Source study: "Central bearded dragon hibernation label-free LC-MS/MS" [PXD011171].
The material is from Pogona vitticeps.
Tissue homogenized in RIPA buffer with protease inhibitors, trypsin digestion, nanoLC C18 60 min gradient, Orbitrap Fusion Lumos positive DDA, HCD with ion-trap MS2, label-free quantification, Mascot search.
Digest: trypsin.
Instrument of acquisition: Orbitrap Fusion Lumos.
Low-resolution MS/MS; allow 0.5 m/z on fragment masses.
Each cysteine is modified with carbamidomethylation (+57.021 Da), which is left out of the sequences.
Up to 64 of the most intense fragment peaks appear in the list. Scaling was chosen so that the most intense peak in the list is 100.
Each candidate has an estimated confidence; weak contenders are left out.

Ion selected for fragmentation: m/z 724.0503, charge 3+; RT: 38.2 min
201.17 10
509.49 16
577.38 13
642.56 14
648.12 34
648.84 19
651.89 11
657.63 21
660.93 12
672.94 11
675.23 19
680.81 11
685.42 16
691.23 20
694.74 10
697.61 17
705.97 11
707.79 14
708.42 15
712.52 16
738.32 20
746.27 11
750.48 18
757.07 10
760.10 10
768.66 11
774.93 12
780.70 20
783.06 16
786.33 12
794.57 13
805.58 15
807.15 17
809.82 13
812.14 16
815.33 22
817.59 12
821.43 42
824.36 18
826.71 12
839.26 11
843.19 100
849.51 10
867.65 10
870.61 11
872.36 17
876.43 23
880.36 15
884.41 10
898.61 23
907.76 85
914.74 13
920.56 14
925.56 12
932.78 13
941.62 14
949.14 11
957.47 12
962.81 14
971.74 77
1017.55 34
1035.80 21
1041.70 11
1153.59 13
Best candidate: VEKEGQRPTQPVYQIQNR 99%
Molecular formula: C93H152N30O30 | Calculated monoisotopic mass: 2169.1291 Da | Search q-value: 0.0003
Interpreted peaks: a2+ at 201.17, y8++ at 509.49, b10++ at 577.38, y16+++ at 648.12, b12++ at 675.23, y12++ at 750.48, b13++ at 757.07, y6+ at 821.43, y14++ at 843.19, y15++ at 907.76, y7+ at 920.56, b16++ at 941.62, y16++ at 971.74, y8+ at 1017.55, b10+ at 1153.59